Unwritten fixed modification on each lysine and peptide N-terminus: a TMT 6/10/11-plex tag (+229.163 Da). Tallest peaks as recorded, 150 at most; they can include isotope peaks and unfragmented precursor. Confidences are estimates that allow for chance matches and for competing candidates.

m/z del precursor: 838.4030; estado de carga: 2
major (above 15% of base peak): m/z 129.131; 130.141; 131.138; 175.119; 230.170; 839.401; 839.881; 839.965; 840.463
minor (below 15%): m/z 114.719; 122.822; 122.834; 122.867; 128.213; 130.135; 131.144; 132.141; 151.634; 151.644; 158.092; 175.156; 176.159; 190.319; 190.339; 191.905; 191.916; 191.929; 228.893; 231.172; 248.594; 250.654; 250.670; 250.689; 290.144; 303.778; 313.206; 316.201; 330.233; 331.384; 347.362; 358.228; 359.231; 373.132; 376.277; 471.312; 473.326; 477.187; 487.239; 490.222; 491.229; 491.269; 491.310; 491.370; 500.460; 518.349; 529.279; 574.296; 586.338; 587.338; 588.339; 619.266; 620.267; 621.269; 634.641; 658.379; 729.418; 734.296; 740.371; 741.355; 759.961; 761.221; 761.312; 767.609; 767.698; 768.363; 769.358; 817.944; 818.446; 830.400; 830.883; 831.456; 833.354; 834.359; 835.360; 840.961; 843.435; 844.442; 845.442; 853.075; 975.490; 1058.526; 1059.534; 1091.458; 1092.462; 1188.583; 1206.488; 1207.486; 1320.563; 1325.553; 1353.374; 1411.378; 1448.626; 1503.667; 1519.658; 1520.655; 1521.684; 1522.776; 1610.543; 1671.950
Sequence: QIDAADVDEAEDR
Reliability: 99%
Other possibilities: none
Theoretical neutral mass: 1674.7900 Da; Explained intensity: 31%; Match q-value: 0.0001; Organism: Lacticaseibacillus rhamnosus; Stretches of unproven order: A4-D6, A10-E11
Marked peaks:
m/z 129.131: reporter
m/z 130.135: reporter
m/z 130.141: reporter
m/z 131.138: reporter
m/z 131.144: reporter
m/z 132.141: reporter isotope
m/z 158.092: y1-NH3
m/z 175.119: y1
m/z 230.170: cleaved tag
m/z 231.172: cleaved tag isotope
m/z 290.144: y2
m/z 330.233: a1
m/z 358.228: b1
m/z 359.231: b1 isotope
m/z 471.312: b2
m/z 490.222: y4
m/z 491.229: y4 isotope
m/z 586.338: b3
m/z 587.338: b3 isotope
m/z 588.339: b3 2nd isotope
m/z 619.266: y5
m/z 620.267: y5 isotope
m/z 621.269: y5 2nd isotope
m/z 734.296: y6
m/z 833.354: y7
m/z 843.435: b6

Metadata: The sample was obtained from Lacticaseibacillus rhamnosus. Protein digestion was performed with trypsin. Fragmentation: HCD.